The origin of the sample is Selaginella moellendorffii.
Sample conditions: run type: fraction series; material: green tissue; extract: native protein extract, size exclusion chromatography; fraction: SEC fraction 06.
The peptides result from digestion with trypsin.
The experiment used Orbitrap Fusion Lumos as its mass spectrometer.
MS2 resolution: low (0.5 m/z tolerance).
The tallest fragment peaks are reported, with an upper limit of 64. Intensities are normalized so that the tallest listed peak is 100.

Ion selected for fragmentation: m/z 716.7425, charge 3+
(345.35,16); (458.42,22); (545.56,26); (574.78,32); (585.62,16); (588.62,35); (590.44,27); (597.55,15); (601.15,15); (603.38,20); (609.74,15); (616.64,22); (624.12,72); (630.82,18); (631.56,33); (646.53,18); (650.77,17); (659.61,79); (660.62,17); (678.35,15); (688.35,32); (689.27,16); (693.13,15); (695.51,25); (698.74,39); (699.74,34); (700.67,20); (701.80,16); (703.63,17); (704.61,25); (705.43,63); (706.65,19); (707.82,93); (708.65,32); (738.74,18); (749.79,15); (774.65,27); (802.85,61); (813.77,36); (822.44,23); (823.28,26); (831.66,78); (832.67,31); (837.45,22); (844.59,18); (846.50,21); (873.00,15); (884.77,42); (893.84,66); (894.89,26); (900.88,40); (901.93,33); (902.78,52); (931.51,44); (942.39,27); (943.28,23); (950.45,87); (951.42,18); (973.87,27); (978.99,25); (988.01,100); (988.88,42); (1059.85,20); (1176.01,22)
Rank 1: LVQIEHALTAVAAGQTSLGIR
Est. probability: 99%
Calculated monoisotopic mass: 2147.2063 Da
Explained intensity: 32%
Bonds covered: 10 of 20
Source protein: Proteasome subunit alpha type (SELMODRAFT_177615, D8S7M6)
Taxon: Selaginella moellendorffii
Residues whose order the peaks leave open: L1-V11
Explained peaks: y3 (345.35) | y4 (458.42) | y5 (545.56) | y6 (646.53) | y8 (831.66) | b11^2 (588.62) | b12^2 (624.12) | b13^2 (659.61) | b14^2 (688.35) | b16^2 (802.85) | b18^2 (902.78) | b19^2 (931.51) | b20^2 (988.01) | y8 M+1 (832.67)